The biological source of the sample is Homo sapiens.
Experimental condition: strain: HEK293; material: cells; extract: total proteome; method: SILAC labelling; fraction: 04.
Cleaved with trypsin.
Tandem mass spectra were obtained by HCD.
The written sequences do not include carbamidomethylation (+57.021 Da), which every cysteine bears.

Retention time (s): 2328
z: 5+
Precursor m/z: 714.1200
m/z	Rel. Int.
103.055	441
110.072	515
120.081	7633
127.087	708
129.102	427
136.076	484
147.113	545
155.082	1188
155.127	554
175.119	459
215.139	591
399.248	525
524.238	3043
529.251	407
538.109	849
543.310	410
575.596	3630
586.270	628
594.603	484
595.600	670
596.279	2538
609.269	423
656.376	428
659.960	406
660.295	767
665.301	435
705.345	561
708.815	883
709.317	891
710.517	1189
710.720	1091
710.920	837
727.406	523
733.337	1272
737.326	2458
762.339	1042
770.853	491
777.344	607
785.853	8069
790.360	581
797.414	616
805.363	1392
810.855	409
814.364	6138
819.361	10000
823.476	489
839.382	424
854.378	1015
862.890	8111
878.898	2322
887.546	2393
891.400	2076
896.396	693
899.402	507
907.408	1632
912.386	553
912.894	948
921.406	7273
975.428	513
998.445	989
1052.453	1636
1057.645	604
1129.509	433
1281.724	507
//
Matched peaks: 175.119 y1, 596.279 y6, 912.386 y10, 665.301 y13++, 708.815 y14++, 737.326 y15++, 785.853 y16++, 524.238 y16+++, 814.364 y17++, 862.890 y18++, 575.596 y18+++, 891.400 y19++, 594.603 y19+++, 529.251 b6, 733.337 b8, 1052.453 b11, 762.339 b17++, 819.361 b18++, 595.600 b19+++, 921.406 b20++, 998.445 b22++, 777.344 y16-NH3++, 805.363 y17-H2O++, 854.378 y18-NH3++, 810.855 b18-NH3++, 912.894 b20-NH3++, 705.345 a8, 710.517 precursor-NH3^5, 127.087 int. GP-CO, 155.082 int. GP, 120.081 F immonium, 136.076 Y immonium, 709.317 y14++ 13C, 710.720 precursor-NH3^5 13C, 710.920 precursor-NH3^5 13C2
Top hit: SGRGGNFGFGDSRGGGGNFGPGPGSNFRGGSDGYGSGR isolated at M+1
Probability correct: 90%
Alternative assignments: none in contention
Theoretical neutral mass: 3564.5652 Da | Intensity explained: 80% | Cleavages seen: 15 of 37 | From protein: Heterogeneous nuclear ribonucleoproteins A2/B1 (HNRNPA2B1, P22626) | Position in protein: 201-238 | Measured neutral mass: 3565.564 Da (M+1 peak)